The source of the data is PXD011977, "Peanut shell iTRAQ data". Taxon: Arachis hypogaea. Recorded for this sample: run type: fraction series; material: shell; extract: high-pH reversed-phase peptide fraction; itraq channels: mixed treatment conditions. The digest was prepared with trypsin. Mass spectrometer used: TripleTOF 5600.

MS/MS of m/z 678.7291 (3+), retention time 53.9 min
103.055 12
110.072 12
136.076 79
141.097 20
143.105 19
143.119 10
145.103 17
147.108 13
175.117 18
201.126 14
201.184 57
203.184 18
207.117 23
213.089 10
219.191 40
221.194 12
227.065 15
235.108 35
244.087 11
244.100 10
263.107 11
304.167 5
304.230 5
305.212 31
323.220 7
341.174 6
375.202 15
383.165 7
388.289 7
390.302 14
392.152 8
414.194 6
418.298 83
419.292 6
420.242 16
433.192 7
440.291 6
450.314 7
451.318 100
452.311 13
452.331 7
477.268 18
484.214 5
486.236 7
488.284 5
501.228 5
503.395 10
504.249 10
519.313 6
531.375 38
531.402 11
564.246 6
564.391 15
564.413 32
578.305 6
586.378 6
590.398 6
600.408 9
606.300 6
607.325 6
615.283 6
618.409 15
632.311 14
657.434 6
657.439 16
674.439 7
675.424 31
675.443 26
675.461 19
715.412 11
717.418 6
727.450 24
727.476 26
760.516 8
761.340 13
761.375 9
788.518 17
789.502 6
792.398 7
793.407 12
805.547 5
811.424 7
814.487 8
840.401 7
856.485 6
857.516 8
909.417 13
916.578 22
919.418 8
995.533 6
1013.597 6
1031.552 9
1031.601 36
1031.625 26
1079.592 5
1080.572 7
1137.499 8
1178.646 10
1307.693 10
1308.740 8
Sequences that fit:
1. [+304.2054]-LLSGLQDFEYLK[+304.2054]	99%
Molecular formula: C81[13C]14H152N20[15N]2O26
Mass error: -0.2 ppm
Cleavages seen: 10 of 11
Precursor neutral mass: 2033.165 Da
Order not fixed by the main ion series: F8-E9
Fragment ions:
m/z 136.076: immonium Y
m/z 305.212: tag ion
m/z 390.302: a1+
m/z 418.298: b1+
m/z 420.242: y4-NH3++
m/z 451.318: y1+
m/z 503.395: a2+
m/z 504.249: int. LQDF
m/z 531.375: b2+
m/z 564.413: y2+
m/z 600.408: b3-H2O+
m/z 618.409: b3+
m/z 657.434: b4-H2O+
m/z 675.443: b4+
m/z 727.476: y3+
m/z 788.518: b5+
m/z 916.578: b6+
m/z 1013.597: b7-H2O+
m/z 1031.601: b7+
m/z 1307.693: b9+